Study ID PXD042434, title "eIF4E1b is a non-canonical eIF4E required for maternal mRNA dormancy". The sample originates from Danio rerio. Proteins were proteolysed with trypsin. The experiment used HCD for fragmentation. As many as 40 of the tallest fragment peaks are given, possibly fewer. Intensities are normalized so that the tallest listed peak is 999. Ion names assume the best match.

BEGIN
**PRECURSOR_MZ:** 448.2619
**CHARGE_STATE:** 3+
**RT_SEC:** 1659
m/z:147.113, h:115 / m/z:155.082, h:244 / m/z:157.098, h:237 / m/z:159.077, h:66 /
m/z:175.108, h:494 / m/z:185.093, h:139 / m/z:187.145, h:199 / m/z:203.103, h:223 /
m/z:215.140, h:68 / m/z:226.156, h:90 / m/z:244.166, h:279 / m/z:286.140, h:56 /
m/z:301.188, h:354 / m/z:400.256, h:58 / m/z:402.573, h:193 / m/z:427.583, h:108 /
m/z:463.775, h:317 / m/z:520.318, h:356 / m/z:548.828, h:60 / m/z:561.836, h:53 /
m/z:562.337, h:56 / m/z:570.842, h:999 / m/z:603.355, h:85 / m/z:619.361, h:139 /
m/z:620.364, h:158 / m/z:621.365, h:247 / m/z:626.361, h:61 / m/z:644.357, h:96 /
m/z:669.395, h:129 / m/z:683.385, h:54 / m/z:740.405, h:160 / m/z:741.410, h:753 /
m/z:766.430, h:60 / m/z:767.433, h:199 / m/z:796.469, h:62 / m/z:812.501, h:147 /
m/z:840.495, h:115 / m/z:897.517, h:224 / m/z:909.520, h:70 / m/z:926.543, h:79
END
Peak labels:
- y1, 147.113
- internal GP, 155.082
- internal VG, 157.098
- a2, 175.108
- b2-H2O, 185.093
- internal TI-CO, 187.145
- b2, 203.103
- internal TI, 215.140
- y2-H2O, 226.156
- y2, 244.166
- b3-H2O, 286.140
- y3, 301.188
- y4, 400.256
- y9^2, 463.775
- y10^2, 520.318
- y11-H2O^2, 561.836
- y11-H2O^2 iso1, 562.337
- y11^2, 570.842
- y12^2, 621.365
- y7, 669.395
- y9-NH3, 909.520
- y9, 926.543
Proposed peptides: {"TTTITRPTAVGPK": "99%"}
Calculated monoisotopic mass: 1341.7616 Da
Share of listed intensity explained: 64%
Bonds covered: 9 of 12
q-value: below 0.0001
Species: Danio rerio